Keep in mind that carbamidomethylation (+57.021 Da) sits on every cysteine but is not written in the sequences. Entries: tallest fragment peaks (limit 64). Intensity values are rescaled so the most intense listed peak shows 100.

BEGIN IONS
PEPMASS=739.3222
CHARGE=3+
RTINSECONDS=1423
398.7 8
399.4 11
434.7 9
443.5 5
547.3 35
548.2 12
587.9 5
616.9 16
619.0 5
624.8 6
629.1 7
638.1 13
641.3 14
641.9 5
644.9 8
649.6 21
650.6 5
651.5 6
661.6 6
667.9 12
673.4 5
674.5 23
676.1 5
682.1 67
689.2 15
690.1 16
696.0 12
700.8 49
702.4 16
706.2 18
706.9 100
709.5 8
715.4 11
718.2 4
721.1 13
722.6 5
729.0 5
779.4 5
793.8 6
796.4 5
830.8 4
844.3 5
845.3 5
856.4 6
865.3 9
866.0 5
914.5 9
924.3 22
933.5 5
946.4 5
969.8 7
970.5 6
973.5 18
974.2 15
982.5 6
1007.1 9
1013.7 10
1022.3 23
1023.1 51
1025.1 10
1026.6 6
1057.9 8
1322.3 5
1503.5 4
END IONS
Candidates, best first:
- TASEGS[Phospho]EAET[Phospho]PEAPKQPAKK (85%)
- TAS[Phospho]EGSEAET[Phospho]PEAPKQPAKK (15%)
Too few site-determining ions to place the modification firmly.
Mods: phosphorylation on S6 and phosphorylation on T10 | Molecular formula: C86H144N24O40P2 | Calculated mass: 2214.9447 Da | Precursor mass error: +0.0 ppm | Matched intensity: 46% | Source protein: La-related protein 7 (Larp7, Q05CL8) | Location: 251-270 | Taxon: Mus musculus | Residues the ladder does not order: S3-E4, G5-A8, P11-A13, P14-Q16, P17-K20
Fragment annotation (first sequence): 443.5 -> y4, 796.4 -> y7 +PKQ, 398.7 -> y7++, 547.3 -> y10++ +PEA, 638.1 -> y11++ +T[Phospho], 702.4 -> y12++ +E, 914.5 -> y16++, 1022.3 -> y18++ +SE, 682.1 -> y18+++, 1057.9 -> y19++ +A, 779.4 -> y7-NH3, 689.2 -> y13-H3PO4++, 729.0 -> y13-H2O++, 865.3 -> y16-H3PO4++, 973.5 -> y18-H3PO4++, 1013.7 -> y18-H2O++, 715.4 -> b8-H3PO4, 844.3 -> b9-H3PO4, 924.3 -> b9-H2O, 1026.6 -> b19-H2O++, 706.9 -> prec-H3PO4+++

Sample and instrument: organism=Mus musculus. Experimental condition: run type: fraction series; material: testis; extract: phosphopeptides, SCX-IMAC enrichment; fraction: 11. The enzyme used for digestion was trypsin. MS instrument: LTQ Orbitrap | fragmentation: CID. Fragment masses are of low resolution, good to about 0.5 m/z.